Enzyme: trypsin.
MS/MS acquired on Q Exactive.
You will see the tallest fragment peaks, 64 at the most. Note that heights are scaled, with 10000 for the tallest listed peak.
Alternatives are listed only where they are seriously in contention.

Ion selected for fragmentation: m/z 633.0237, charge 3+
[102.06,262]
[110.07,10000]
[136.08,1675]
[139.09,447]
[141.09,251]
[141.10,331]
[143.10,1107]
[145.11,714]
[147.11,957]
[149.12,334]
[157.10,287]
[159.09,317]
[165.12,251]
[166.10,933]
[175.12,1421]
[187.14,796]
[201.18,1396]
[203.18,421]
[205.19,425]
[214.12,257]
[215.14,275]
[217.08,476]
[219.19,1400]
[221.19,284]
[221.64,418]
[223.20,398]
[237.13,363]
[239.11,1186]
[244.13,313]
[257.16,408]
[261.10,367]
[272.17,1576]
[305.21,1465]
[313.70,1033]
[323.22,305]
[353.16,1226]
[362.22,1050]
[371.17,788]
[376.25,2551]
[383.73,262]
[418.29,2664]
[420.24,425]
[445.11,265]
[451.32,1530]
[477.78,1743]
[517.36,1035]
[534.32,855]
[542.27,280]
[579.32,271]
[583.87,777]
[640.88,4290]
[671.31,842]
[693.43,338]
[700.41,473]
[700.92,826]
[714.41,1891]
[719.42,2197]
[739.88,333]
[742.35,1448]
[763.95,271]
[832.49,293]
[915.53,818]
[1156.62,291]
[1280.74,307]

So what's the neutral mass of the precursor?
First m/z − 1.00728, then × 3: 1896.049 Da.

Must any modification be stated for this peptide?
Yes, modified as follows: an iTRAQ 8-plex tag on the N-terminus.

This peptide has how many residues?
Its length is 14 residues.

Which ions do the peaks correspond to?
immonium H: 110.07
internal VN: 214.12
y_2-NH3: 217.08
internal VH: 237.13
internal HT: 239.11
cleaved tag: 305.21
y_3-H2O: 353.16
y_3: 371.17
b_1: 376.25
b_6^2: 477.78
b_7^2: 534.32
internal PIRPD: 579.32
b_8^2: 583.87
b_9^2: 640.88
b_10^2: 714.41
b_11^2: 763.95
b_12^2: 832.49
b_9: 1280.74

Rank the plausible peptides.
(itraq8)-APIRPDIVNFVHTN
Posterior probability: 99%

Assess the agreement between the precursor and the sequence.
The expected m/z is 633.0248, making the error -1.7 ppm.

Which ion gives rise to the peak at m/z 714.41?
At m/z 714.41: b_10^2, corresponding to the first 10 residues (APIRPDIVNF), charge 2+.